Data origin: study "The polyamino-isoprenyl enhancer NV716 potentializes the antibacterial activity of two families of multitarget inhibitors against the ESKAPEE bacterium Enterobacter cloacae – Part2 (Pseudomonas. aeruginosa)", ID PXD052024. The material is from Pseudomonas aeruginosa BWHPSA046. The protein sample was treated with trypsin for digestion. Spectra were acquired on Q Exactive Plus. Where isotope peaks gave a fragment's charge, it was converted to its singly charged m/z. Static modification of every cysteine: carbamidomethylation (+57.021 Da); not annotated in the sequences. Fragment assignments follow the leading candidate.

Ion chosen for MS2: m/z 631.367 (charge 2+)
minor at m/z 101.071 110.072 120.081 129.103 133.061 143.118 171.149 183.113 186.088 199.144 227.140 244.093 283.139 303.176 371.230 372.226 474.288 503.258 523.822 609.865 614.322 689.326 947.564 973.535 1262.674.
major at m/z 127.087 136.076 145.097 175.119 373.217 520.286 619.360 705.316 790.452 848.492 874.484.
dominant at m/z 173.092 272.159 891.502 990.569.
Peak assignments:
m/z 175.12: y1 +R
m/z 373.22: y3 +PT
m/z 520.29: y4 +F
m/z 619.36: y5 +V
m/z 790.45: y6 +K[Carbamyl]
m/z 891.50: y7 +T
m/z 990.57: y8 +V
m/z 173.09: b2 +TA
m/z 272.16: b3 +V
m/z 371.23: b4 +V
m/z 503.26: y4-NH3
m/z 874.48: y7-NH3
m/z 973.54: y8-NH3
m/z 145.10: a2
m/z 171.15: int. VV-CO
m/z 199.14: int. VV
m/z 372.23: int. VTK[Carbamyl]
m/z 120.08: immonium F
First choice: TAVVTK[Carbamyl]VFPTR 90%
Share of listed intensity explained: 66%; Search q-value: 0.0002; Precursor neutral mass: 1260.719 Da